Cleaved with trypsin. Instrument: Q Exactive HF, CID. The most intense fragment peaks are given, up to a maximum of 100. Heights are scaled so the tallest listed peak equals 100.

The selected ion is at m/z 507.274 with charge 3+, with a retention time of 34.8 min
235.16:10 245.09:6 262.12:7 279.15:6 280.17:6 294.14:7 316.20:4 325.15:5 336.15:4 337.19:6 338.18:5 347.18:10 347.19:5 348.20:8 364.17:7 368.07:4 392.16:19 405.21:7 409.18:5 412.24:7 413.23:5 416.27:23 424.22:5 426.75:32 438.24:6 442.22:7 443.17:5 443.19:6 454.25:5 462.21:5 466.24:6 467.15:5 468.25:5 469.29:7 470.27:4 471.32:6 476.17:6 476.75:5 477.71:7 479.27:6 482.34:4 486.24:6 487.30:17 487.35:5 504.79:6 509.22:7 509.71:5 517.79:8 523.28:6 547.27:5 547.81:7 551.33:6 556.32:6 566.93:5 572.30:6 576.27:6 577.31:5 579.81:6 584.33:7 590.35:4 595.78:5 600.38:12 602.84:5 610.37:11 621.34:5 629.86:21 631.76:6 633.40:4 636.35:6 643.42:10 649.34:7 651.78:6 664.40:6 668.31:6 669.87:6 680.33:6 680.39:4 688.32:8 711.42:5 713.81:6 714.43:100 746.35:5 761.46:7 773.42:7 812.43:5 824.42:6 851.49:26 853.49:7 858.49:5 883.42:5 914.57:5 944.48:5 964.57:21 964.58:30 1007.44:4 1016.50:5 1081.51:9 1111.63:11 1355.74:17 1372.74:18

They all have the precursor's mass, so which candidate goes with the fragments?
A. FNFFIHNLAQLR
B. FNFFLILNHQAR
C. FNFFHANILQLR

Candidate A, FNFFIHNLAQLR.

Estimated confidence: 99%
Matched peaks: y3 (416.27), y4 (487.30), y5 (600.38), y6 (714.43), y7 (851.49), y8 (964.57), y9 (1111.63), y9^2 (556.32), y10^2 (629.86), y11 (1372.74), b2 (262.12), b3 (409.18), y4-18 (469.29), y4-17 (470.27), y9-17^2 (547.81), y10-17^2 (621.34), y11-17 (1355.74), b2-17 (245.09), b3-17 (392.16), b8-17 (1016.50)